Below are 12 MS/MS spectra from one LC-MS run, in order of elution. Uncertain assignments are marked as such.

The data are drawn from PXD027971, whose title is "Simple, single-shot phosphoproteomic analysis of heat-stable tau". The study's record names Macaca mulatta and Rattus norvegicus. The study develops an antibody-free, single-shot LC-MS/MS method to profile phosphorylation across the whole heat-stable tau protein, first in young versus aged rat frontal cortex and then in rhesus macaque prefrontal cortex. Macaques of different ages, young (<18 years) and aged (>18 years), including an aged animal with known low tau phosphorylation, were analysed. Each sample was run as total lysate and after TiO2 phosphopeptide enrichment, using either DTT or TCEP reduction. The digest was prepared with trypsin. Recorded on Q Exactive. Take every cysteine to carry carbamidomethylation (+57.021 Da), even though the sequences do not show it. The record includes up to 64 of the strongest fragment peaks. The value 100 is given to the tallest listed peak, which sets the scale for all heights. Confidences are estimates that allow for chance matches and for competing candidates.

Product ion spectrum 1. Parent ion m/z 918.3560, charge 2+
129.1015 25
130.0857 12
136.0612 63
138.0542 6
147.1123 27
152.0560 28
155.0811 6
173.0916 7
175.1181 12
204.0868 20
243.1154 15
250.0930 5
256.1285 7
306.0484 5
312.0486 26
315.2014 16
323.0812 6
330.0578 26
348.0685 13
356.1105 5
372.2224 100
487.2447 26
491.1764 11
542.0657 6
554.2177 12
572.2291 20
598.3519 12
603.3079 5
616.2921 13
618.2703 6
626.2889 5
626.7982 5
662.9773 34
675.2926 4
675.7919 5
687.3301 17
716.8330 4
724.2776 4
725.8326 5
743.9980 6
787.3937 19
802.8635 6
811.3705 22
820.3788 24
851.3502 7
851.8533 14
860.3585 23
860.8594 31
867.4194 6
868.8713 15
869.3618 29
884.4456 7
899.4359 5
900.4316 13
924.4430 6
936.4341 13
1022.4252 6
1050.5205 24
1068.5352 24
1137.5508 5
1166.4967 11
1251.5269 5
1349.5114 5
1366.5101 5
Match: ATTDNS[Phospho]PSS[Phospho]KAEDGPAK
Conf.: 75%
Next best: ATTDNS[Phospho]PS[Phospho]SKAEDGPAK (20%)
Matched peaks under the best match:
y1	147.1123
y3	315.2014
y4	372.2224
y5	487.2447
y6	616.2921
y7	687.3301
y11	1166.4967
y13^2	724.2776
b2	173.0916
y1-H2O	129.1015
y1-NH3	130.0857
y9-H3PO4	884.4456
y11-H3PO4	1068.5352
y12-H3PO4^2	618.2703
y13-H3PO4^2	675.2926
b2-H2O	155.0811
b3-H2O	256.1285
b6-H3PO4	572.2291
b13-H3PO4	1366.5101
prec-H3PO4^2	869.3618
y13-H3PO4^2+i	675.7919

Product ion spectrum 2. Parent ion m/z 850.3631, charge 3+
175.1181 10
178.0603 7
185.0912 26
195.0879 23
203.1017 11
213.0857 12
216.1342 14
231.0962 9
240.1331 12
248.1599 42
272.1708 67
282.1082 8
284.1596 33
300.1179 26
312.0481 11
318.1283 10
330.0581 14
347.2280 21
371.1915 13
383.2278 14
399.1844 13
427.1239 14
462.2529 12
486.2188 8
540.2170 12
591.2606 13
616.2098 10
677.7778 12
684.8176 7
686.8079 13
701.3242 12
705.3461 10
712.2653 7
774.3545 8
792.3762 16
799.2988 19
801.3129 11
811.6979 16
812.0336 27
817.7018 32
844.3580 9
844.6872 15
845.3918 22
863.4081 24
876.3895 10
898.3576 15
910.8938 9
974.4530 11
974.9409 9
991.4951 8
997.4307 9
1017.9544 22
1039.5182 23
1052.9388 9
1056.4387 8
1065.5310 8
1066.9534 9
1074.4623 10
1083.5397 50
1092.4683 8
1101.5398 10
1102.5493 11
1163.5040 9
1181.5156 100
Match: ETSVSKEDT[Phospho]DQEEKASNEDVTK
Conf.: 80%
Next best: ETSVSKEDTDQEEKAS[Phospho]NEDVTK (15%)
Matched peaks under the best match:
y2	248.1599
y3	347.2280
y4	462.2529
y6	705.3461
y7	792.3762
y8	863.4081
y9	991.4951
y18^2	1066.9534
b2	231.0962
b3	318.1283
b8	876.3895
y7-H2O	774.3545
y8-H2O	845.3918
y10-H2O	1102.5493
y17-H3PO4^2	974.4530
y18-H3PO4^2	1017.9544
b2-H2O	213.0857
b3-H2O	300.1179
b4-H2O	399.1844
b5-H2O	486.2188
b10-H3PO4	1074.4623
b19-H3PO4^2	1052.9388
a2	203.1017
prec-H3PO4^3	817.7018
prec-H2O^3	844.3580
prec-NH3^3	844.6872

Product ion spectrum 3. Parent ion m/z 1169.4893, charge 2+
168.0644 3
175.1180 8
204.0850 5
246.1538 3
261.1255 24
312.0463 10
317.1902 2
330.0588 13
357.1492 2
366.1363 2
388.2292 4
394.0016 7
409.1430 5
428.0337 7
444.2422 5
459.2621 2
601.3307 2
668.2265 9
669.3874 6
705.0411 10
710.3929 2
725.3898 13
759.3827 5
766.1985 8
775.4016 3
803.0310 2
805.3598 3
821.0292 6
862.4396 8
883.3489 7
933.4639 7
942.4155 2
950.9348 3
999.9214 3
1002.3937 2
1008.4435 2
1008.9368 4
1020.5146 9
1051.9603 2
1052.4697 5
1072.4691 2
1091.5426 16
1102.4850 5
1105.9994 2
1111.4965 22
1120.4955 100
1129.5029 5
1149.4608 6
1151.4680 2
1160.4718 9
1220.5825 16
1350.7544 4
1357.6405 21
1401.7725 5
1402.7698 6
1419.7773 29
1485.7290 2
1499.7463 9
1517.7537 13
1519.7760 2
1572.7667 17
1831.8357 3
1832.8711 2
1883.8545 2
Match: HSDS[Phospho]GSDSKHEASASSSAAAAAAR
Conf.: 95%
Next best: HSDSGS[Phospho]DSKHEASASSSAAAAAAR (5%)
Matched peaks under the best match:
y1	175.1180
y2	246.1538
y3	317.1902
y4	388.2292
y5	459.2621
y7	601.3307
y9	775.4016
y10	862.4396
y11	933.4639
y12	1020.5146
y13	1091.5426
y14	1220.5825
y15	1357.6405
y16	1485.7290
y17	1572.7667
y20	1831.8357
y21^2	999.9214
b7	766.1985
y21-H3PO4^2	950.9348
y22-H3PO4^2	1008.4435
y23-H3PO4^2	1051.9603
b4-H3PO4	409.1430
b7-H3PO4	668.2265
b9-H3PO4	883.3489
b11-H3PO4	1149.4608
b21-H2O^2	1002.3937
prec-H3PO4^2	1120.4955
prec-H2O^2	1160.4718
y22-H3PO4^2+i	1008.9368
y23-H3PO4^2+i	1052.4697

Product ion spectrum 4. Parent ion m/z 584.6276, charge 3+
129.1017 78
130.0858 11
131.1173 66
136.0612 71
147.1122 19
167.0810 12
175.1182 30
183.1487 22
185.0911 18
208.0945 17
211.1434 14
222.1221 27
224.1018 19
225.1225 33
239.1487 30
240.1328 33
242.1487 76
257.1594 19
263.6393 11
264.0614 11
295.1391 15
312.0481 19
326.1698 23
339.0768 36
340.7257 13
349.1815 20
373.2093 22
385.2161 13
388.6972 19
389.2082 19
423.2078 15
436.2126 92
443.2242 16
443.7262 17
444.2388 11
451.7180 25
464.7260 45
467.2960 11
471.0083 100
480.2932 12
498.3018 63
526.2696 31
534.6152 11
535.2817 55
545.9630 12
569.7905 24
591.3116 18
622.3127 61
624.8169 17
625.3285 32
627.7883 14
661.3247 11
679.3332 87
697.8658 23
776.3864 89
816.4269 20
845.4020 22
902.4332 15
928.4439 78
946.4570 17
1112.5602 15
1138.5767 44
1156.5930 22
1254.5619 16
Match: LQKQPLTS[Phospho]PGSVSSSR
Conf.: 98%
Matched peaks:
y1	175.1182
y3	349.1815
y4	436.2126
y5	535.2817
y6	622.3127
y7	679.3332
y8	776.3864
y8^2	388.6972
y12	1254.5619
y12^2	627.7883
b2	242.1487
b4	498.3018
y7-H2O	661.3247
y9-H3PO4	845.4020
y9-H3PO4^2	423.2078
y10-H3PO4	946.4570
y12-H3PO4	1156.5930
b2-NH3	225.1225
b4-H2O	480.2932
internal-QKQ	385.2161
internal-KQPL	467.2960

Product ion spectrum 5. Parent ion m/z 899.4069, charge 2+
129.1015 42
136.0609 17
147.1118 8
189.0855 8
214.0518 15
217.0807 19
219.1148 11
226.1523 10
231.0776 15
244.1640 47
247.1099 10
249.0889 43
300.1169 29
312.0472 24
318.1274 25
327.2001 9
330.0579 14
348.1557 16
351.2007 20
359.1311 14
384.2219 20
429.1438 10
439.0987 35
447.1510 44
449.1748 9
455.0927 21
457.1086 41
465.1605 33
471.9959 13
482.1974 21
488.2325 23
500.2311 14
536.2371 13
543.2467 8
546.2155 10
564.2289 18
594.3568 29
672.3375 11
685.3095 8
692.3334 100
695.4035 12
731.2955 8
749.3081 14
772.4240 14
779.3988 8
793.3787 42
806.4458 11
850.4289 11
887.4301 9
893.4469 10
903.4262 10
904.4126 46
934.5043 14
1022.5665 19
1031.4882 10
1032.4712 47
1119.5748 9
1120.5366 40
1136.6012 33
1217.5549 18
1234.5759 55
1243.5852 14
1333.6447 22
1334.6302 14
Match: SETM[Oxidation]VNAQQTPLGT[Phospho]PK
Conf.: 99%
Matched peaks:
y1	147.1118
y2	244.1640
y4	482.1974
y6	692.3334
y7	793.3787
y10	1120.5366
y11	1234.5759
y12	1333.6447
b2	217.0807
b3	318.1274
b4	465.1605
b5	564.2289
b7	749.3081
y1-H2O	129.1015
y2-H2O	226.1523
y3-H3PO4	327.2001
y4-H3PO4	384.2219
y6-H3PO4	594.3568
y7-H3PO4	695.4035
y8-H2O	903.4262
y8-NH3	904.4126
y9-H2O	1031.4882
y9-NH3	1032.4712
y11-H3PO4	1136.6012
y11-NH3	1217.5549
b3-H2O	300.1169
b4-H2O	447.1510
b5-CH4SO	500.2311
b5-H2O	546.2155
b7-CH4SO	685.3095
b7-H2O	731.2955
a2	189.0855
a5	536.2371
internal-M[Oxidation]V-CO	219.1148
internal-TM[Oxidation]-H2O	231.0776
internal-M[Oxidation]V	247.1099
internal-TM[Oxidation]	249.0889
internal-TM[Oxidation]V	348.1557
internal-PLGT[Phospho]	449.1748

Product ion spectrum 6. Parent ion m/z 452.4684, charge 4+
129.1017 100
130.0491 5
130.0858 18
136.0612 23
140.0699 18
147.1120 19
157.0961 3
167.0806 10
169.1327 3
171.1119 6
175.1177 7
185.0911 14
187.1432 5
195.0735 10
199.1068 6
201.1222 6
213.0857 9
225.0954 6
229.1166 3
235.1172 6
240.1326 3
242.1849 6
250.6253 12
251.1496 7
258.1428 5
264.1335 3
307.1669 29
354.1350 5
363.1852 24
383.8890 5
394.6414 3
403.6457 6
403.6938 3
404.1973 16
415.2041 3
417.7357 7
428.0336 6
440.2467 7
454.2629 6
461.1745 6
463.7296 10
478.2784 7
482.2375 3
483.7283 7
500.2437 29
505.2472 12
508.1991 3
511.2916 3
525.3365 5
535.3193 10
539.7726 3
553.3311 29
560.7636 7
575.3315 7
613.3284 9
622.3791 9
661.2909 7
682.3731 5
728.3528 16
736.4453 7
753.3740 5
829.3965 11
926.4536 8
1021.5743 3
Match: ETIKVET[Phospho]PTDIHSEK
Conf.: 95%
Matched peaks:
y1	147.1120
y3	363.1852
y4	500.2437
y4^2	250.6253
y5	613.3284
y5^2	307.1669
y6	728.3528
y7	829.3965
y7^2	415.2041
y8	926.4536
y8^2	463.7296
y1-H2O	129.1017
y1-NH3	130.0858
y2-H2O	258.1428
y4-H2O	482.2375
y9-H3PO4^2	505.2472
b2-H2O	213.0857
b4-H2O	454.2629
b5-H2O	553.3311
b6-H2O	682.3731

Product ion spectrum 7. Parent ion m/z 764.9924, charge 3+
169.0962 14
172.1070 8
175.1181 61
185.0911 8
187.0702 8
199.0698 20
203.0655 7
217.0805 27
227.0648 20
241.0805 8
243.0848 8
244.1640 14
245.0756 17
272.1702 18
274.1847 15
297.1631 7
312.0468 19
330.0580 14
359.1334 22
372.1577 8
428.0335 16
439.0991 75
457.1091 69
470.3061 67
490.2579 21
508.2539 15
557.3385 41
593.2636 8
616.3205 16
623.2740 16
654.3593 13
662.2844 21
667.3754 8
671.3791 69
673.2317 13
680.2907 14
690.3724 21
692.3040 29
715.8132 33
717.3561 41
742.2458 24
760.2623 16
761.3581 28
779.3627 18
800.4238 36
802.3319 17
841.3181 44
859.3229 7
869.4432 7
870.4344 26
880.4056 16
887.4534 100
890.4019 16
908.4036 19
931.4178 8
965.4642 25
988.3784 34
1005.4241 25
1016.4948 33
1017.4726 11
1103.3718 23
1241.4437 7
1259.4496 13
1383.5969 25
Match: RAS[Phospho]YDSVEDSSESENSPVVR
Conf.: 90%
Next best: RASYDS[Phospho]VEDSSESENSPVVR (10%)
Matched peaks under the best match:
y1	175.1181
y2	274.1847
y4	470.3061
y5	557.3385
y6	671.3791
y7	800.4238
y8	887.4534
y9	1016.4948
b5	673.2317
b6	760.2623
b7	859.3229
b8	988.3784
y6-NH3	654.3593
y8-H2O	869.4432
y8-NH3	870.4344
b3-H3PO4	297.1631
b6-H3PO4	662.2844
b6-H2O	742.2458
b7-H3PO4	761.3581
b7-H2O	841.3181
b8-H3PO4	890.4019
b9-H3PO4	1005.4241
b11-H2O	1259.4496
internal-SP	185.0911
internal-SE-H2O	199.0698
internal-DS	203.0655
internal-SE	217.0805
internal-ED-H2O	227.0648
internal-ED	245.0756

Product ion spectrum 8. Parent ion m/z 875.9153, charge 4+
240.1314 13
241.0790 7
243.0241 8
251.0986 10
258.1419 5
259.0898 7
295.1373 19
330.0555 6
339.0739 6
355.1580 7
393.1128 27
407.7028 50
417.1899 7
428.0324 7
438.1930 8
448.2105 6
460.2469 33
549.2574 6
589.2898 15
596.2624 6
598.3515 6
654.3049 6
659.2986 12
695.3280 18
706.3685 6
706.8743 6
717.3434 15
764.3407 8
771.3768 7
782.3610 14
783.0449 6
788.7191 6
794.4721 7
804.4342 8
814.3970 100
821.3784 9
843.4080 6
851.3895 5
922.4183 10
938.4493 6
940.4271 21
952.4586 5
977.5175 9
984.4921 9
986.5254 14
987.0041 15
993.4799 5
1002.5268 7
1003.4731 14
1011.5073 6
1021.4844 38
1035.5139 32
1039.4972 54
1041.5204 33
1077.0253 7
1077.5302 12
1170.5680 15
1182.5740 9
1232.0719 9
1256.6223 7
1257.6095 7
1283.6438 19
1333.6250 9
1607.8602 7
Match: EKSPPDQSAVPNT[Phospho]PPST[Phospho]PVKLEGGLPQEPTSR
Conf.: 55%
Next best: EKSPPDQSAVPNT[Phospho]PPS[Phospho]TPVKLEGGLPQEPTSR (40%)
Matched peaks under the best match:
y4	460.2469
y5	589.2898
y6	717.3434
y7	814.3970
y7^2	407.7028
y9	984.4921
y10	1041.5204
y11	1170.5680
y12	1283.6438
y13^2	706.3685
y15	1607.8602
y15^2	804.4342
y17^2	938.4493
y19^2	1035.5139
y22^3	821.3784
b2	258.1419
b6	654.3049
b7	782.3610
b9	940.4271
b10	1039.4972
y19-H3PO4^2	986.5254
y20-H3PO4^2	1077.0253
y22-H3PO4^2	1182.5740
b2-H2O	240.1314
b7-H2O	764.3407
b8-H2O	851.3895
b9-H2O	922.4183
b10-H2O	1021.4844
b13-H3PO4	1333.6250
a10	1011.5073
internal-PQE	355.1580
internal-PNT[Phospho]	393.1128
internal-PPDQ	438.1930
internal-PPDQSA	596.2624
y13^2+i	706.8743
y20-H3PO4^2+i	1077.5302

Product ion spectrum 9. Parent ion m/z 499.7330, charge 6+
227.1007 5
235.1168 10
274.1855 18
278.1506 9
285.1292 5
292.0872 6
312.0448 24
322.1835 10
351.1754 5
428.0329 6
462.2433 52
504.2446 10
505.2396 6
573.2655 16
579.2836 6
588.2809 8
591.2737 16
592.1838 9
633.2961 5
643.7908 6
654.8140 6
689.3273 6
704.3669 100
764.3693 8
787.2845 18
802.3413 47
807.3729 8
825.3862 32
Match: KDEGKAPHWTSAS[Phospho]LTEAAAHPHSPEMK
Conf.: 45%
Next best: KDEGKAPHWTS[Phospho]ASLTEAAAHPHSPEMK (20%); KDEGKAPHWTSASLT[Phospho]EAAAHPHSPEMK (10%); KDEGKAPHWT[Phospho]SASLTEAAAHPHSPEMK (10%)
Matched peaks under the best match:
y2	278.1506
y4	504.2446
y5	591.2737
y7	825.3862
y11^2	588.2809
b12^2	654.8140
y5-H2O	573.2655
y7-H2O	807.3729
y12-H2O^2	643.7908
b2-NH3	227.1007
b13-H3PO4^2	689.3273
internal-AAAH	351.1754

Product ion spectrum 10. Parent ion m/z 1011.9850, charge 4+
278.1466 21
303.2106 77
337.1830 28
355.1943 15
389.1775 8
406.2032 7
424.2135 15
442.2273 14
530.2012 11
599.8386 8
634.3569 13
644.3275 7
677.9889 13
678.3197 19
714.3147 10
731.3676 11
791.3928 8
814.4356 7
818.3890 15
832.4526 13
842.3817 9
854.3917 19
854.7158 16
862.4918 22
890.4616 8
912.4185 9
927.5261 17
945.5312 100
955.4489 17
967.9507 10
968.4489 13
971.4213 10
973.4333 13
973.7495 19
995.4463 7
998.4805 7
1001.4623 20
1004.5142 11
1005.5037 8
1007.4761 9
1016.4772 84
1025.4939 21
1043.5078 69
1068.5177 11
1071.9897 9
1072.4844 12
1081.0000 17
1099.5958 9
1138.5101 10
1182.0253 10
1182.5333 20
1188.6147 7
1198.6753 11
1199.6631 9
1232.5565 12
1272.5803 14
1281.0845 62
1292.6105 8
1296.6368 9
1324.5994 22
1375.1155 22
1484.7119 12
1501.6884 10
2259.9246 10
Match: T[Phospho]PPKDLPTIPGVTSPTSDEPPMQASQSHLHSSPEDKR
Conf.: 99%
Matched peaks:
y2	303.2106
y5	644.3275
y6	731.3676
y7	818.3890
y8	955.4489
y9	1068.5177
y11	1292.6105
y17^2	967.9507
y18^2	1016.4772
y18^3	677.9889
y19^2	1081.0000
y20^2	1138.5101
y21^2	1182.0253
y22^2	1232.5565
y23^2	1281.0845
y23^3	854.3917
y24^2	1324.5994
y25^2	1375.1155
y28^2	1501.6884
y28^3	1001.4623
b9	1043.5078
b12	1296.6368
b14	1484.7119
b15^2	791.3928
b19^2	1007.4761
y19-H2O^2	1071.9897
y19-NH3^2	1072.4844
y23-NH3^2	1272.5803
b3-H3PO4	278.1466
b6-H3PO4	634.3569
b6-H2O	714.3147
b8-H3PO4	832.4526
b8-H2O	912.4185
b9-H3PO4	945.5312
b9-H2O	1025.4939
b11-H3PO4	1099.5958
b12-H3PO4	1198.6753
b12-H3PO4^2	599.8386
internal-PGVT	355.1943
internal-PGVTS	442.2273
internal-PTSDE	530.2012
y18^3+i	678.3197
y17^2+i	968.4489
y21^2+i	1182.5333

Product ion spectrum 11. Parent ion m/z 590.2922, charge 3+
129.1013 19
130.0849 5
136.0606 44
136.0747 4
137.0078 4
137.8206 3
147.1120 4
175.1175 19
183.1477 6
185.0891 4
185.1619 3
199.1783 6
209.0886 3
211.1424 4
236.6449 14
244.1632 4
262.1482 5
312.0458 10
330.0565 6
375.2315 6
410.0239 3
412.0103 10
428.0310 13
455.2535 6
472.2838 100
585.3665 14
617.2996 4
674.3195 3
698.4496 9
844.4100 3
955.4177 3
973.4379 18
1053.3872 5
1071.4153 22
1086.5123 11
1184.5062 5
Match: [Gln->pyro-Glu]-QPASLHGS[Phospho]TELLPLSR
Conf.: 85%
Next best: [Gln->pyro-Glu]-QPASLHGST[Phospho]ELLPLSR (10%)
Matched peaks under the best match:
y1	175.1175
y2	262.1482
y3	375.2315
y4	472.2838
y4^2	236.6449
y5	585.3665
y6	698.4496
b2	209.0886
b6	617.2996
b7	674.3195
y4-NH3	455.2535
b10-H2O	1053.3872
b11-H3PO4	1086.5123
internal-LP-CO	183.1477
internal-LP	211.1424

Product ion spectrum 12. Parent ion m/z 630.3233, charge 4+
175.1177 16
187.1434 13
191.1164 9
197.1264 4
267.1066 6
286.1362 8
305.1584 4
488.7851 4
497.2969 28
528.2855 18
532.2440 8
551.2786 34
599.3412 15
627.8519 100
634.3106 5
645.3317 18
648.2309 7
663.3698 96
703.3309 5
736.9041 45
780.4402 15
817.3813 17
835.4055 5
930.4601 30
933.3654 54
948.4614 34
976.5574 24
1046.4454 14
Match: GGST[Phospho]PPALGDLFAGGFPVLRPAGQR
Conf.: 65%
Next best: GGS[Phospho]TPPALGDLFAGGFPVLRPAGQR (25%)
Matched peaks under the best match:
y1	175.1177
y5	528.2855
y9^2	497.2969
y11^2	599.3412
y12^2	627.8519
y13^2	663.3698
y14^2	736.9041
b7	648.2309
b10	933.3654
b11	1046.4454
y7-NH3	780.4402
y9-NH3	976.5574
y9-NH3^2	488.7851
internal-PV	197.1264
internal-LGD	286.1362
internal-PPALGD	551.2786